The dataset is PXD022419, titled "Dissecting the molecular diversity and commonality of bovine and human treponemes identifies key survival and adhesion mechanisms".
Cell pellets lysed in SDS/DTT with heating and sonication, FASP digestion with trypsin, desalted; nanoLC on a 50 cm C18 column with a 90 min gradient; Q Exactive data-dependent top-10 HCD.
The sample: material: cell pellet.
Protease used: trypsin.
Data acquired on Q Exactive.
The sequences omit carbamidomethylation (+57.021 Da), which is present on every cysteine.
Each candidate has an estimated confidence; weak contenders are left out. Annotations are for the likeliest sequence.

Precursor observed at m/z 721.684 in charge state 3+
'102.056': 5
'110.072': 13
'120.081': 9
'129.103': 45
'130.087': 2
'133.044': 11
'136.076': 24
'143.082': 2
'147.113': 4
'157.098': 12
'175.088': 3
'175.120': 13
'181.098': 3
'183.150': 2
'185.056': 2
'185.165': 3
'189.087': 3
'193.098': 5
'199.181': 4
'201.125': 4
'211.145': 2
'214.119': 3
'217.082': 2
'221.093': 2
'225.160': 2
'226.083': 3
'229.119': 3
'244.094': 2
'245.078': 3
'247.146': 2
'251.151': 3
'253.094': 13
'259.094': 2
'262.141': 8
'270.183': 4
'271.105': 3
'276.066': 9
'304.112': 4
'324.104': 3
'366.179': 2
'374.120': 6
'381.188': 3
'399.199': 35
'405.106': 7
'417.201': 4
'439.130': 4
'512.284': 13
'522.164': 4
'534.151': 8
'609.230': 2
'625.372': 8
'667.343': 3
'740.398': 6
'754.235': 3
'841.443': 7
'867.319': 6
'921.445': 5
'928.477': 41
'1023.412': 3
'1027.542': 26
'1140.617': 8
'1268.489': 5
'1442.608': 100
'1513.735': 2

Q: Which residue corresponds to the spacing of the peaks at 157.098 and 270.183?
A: With a residue mass of 113.084, leucine or isoleucine (L/I) matches the gap of 113.085.

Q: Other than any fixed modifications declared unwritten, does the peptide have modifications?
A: Modifications to report: none.

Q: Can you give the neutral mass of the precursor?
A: Neutral mass = 3 × (m/z − 1.00728) = 2162.030 Da.

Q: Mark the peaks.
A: [(147.113, "y1+"), (262.141, "y2+"), (399.199, "y3+"), (512.284, "y4+"), (625.372, "y5+"), (740.398, "y6+"), (841.443, "y7+"), (928.477, "y8+"), (1027.542, "y9+"), (1140.617, "y10+"), (1513.735, "y13+"), (157.098, "b2+"), (270.183, "b3+"), (1023.412, "b9+"), (130.087, "y1-NH3+"), (381.188, "y3-H2O+"), (129.103, "a2+"), (189.087, "internal ST"), (193.098, "internal GY-CO"), (201.125, "internal DI-CO"), (217.082, "internal TD"), (221.093, "internal GY"), (229.119, "internal DI"), (245.078, "internal DE"), (251.151, "internal IH"), (253.094, "internal HD"), (259.094, "internal EE"), (276.066, "internal CD"), (304.112, "internal STD"), (324.104, "internal YC"), (366.179, "internal IHD"), (374.120, "internal DEE"), (405.106, "internal CDE"), (417.201, "internal STDI"), (439.130, "internal YCD"), (534.151, "internal CDEE"), (102.056, "Imm-E"), (110.072, "Imm-H"), (133.044, "Imm-C(cam)"), (136.076, "Imm-Y")]

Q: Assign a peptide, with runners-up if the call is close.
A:
#1 GVLGYCDEEIVSTDIIHDK, 0.99

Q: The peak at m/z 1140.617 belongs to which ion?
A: m/z 1140.617 represents y10+, namely the last 10 residues (IVSTDIIHDK), charge 1+.